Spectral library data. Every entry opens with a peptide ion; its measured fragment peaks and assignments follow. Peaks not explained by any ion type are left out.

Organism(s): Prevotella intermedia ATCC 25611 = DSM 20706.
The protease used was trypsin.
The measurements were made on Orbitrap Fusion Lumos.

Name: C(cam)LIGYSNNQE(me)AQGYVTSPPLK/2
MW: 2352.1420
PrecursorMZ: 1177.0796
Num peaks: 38
129.1024 2 y1-H2O
133.0431 4 a1
136.0758 4 immonium Y
147.1129 2 y1
211.1448 2 int. PL
246.1274 37 a2
274.1224 29 b2
308.1245 1 int. GYS
308.1977 6 int. PPL
357.2500 13 y3
359.2111 3 a3
387.2068 11 b3
395.2280 2 int. SPPL
436.2925 8 y4-H2O
444.2280 5 b4
454.3030 100 y4
523.3229 2 y5-H2O
541.3347 20 y5
579.2964 4 a5
607.2928 2 b5
642.3824 17 y6
741.4506 12 y7
904.5123 6 y8
961.5339 21 y9
1033.4398 2 b9-NH3
1072.5663 5 y10-NH3
1089.5928 11 y10
1160.6287 18 y11
1247.5332 2 b11-NH3
1303.6857 13 y12
1414.7161 3 y13-NH3
1431.7406 3 y13
1545.7837 4 y14
1546.7874 4 y14 isotope
1659.8257 3 y15
1729.8307 2 y16-NH3
1746.8564 6 y16
1966.9440 3 y18
Probability: 90%

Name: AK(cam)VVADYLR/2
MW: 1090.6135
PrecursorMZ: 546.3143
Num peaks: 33
86.0969 2 immonium L/I
136.0767 2 immonium Y
158.0936 2 y1-NH3
171.1141 5 int. VA
171.1505 1 int. VV-CO
175.1203 15 y1
199.1459 1 int. VV
240.1364 83 b2-NH3
257.1630 11 b2
271.1788 3 y2-NH3
288.2057 2 y2
328.2375 2 a3
338.2220 1 b3-H2O
339.2057 7 b3-NH3
350.1378 2 int. ADY
356.2325 19 b3
384.2645 1 int. K(cam)VV
427.3066 2 a4
434.2440 2 y3-NH3
438.2753 3 b4-NH3
451.2706 28 y3
455.3018 3 b4
510.8003 14 y8(2+)
511.3017 14 y8(2+) isotope
549.2749 2 y4-NH3
566.2987 10 y4
620.3105 1 y5-NH3
637.3365 37 y5
641.3675 3 b6
719.3828 1 y6-NH3
736.4056 78 y6
818.4520 2 y7-NH3
835.4749 100 y7
Probability: 85%